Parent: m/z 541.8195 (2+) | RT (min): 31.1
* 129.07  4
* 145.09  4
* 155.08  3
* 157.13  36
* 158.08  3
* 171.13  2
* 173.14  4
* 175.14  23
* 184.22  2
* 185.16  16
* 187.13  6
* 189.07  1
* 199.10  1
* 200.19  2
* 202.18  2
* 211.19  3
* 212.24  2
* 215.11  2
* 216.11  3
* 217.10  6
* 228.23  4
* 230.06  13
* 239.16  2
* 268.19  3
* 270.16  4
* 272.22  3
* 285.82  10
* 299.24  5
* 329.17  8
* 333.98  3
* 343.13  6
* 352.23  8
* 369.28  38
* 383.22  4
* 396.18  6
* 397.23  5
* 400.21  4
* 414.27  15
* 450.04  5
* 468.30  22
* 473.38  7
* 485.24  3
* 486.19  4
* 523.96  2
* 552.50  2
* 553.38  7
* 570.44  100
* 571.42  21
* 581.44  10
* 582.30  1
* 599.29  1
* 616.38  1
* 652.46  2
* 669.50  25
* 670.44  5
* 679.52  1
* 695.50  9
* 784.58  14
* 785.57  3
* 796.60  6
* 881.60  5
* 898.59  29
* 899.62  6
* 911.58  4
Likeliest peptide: ALNDVPGLKR (confidence 0.99)
Molecular formula: C47H83N15O14
Monoisotopic mass: 1081.6244 Da
Error: +0.1 ppm
Explained intensity: 60%
Residues the ladder does not order: A1-L2, G7-K9
Peak labels:
- a2 or y1-H2O, 157.13
- y1, 175.14
- b2, 185.16
- y5^2, 285.82
- b3, 299.24
- b4-H2O, 396.18
- b4, 414.27
- y4, 473.38
- y5-NH3, 553.38
- y5, 570.44
- y5 13C, 571.42
- y6-NH3, 652.46
- y6, 669.50
- y6 13C, 670.44
- y7, 784.58
- y7 13C, 785.57
- y8-NH3, 881.60
- y8, 898.59
- y8 13C, 899.62

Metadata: In terms of species, the sample is from Fusarium oxysporum f. sp. lycopersici 4287. Sample conditions: strain: 4287; extract: secreted proteins, 3 kDa cutoff concentrate, in-gel trypsin digest. Proteins were digested with trypsin. MS/MS acquired on LTQ Orbitrap Elite. The fragment scans are low resolution (about ±0.5 m/z).